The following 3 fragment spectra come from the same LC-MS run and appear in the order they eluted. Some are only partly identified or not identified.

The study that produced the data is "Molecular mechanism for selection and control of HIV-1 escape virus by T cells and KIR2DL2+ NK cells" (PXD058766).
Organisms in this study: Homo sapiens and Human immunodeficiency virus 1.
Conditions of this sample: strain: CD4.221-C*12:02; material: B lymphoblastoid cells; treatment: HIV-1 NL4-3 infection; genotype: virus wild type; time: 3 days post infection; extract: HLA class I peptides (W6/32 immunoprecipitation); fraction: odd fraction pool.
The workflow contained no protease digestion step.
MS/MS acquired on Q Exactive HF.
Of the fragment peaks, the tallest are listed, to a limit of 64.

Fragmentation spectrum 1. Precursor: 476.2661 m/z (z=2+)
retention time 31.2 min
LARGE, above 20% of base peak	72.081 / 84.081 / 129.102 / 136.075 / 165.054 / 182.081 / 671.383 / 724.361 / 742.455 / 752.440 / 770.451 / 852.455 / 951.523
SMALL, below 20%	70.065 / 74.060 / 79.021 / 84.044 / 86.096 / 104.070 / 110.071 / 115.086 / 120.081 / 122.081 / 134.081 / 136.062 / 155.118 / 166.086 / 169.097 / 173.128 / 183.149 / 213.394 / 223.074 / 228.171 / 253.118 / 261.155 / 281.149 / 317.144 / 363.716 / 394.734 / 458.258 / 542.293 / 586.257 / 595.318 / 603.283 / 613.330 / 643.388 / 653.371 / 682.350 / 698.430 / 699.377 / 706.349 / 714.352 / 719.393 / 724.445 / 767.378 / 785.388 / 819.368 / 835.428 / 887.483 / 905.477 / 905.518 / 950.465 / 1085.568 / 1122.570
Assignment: VKERGTVY (confidence 95%)
Assignments: 182.081 -> y1; 742.455 -> a7; 770.451 -> b7; 72.081 -> V immonium; 951.523 -> precursor; 852.455 -> y7; 84.081 -> K-NH3 immonium; 136.075 -> Y immonium; 671.383 -> b6; 724.361 -> y6; 752.440 -> b7-H2O; 653.371 -> b6-H2O; 643.388 -> a6; 281.149 -> y2; 835.428 -> y7-NH3; 595.318 -> y5; 84.044 -> E-H2O immonium; 228.171 -> b2; 74.060 -> T immonium; 706.349 -> y6-H2O

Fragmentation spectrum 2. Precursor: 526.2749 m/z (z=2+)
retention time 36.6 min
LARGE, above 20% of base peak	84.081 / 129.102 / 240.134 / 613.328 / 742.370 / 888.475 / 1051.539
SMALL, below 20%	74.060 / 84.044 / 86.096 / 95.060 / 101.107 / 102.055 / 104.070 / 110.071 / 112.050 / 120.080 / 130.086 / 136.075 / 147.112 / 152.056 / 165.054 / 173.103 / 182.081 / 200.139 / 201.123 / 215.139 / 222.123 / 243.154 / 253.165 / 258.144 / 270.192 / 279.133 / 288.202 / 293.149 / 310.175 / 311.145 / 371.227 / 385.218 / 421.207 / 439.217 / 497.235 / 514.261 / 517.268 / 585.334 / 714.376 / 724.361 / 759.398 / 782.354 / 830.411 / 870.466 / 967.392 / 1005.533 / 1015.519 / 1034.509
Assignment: IRDEVEKY (confidence 95%)
Assignments: 742.370 -> b6; 1051.539 -> precursor; 84.081 -> K-NH3 immonium; 613.328 -> b5; 182.081 -> y1; 870.466 -> b7; 136.075 -> Y immonium; 310.175 -> y2; 514.261 -> b4; 714.376 -> a6; 86.096 -> L/I immonium; 517.268 -> precursor-H2O^2+; 585.334 -> a5; 102.055 -> E immonium; 385.218 -> b3; 253.165 -> b2-NH3; 293.149 -> y2-NH3; 84.044 -> E-H2O immonium; 270.192 -> b2; 421.207 -> y3-H2O; 439.217 -> y3; 101.107 -> K immonium; 724.361 -> b6-H2O; 782.354 -> y6; 497.235 -> b4-NH3

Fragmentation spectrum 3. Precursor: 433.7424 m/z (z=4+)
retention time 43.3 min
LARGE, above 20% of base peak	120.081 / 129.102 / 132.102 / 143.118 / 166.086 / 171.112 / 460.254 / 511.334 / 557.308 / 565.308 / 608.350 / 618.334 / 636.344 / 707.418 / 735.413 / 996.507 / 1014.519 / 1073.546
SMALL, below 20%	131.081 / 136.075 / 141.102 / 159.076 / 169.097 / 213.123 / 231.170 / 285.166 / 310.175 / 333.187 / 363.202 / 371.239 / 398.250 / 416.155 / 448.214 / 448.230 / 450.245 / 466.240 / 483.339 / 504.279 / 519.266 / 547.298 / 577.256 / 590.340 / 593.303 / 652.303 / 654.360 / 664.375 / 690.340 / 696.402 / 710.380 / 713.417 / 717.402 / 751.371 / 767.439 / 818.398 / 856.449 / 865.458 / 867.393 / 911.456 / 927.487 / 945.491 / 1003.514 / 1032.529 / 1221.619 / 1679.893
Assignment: none found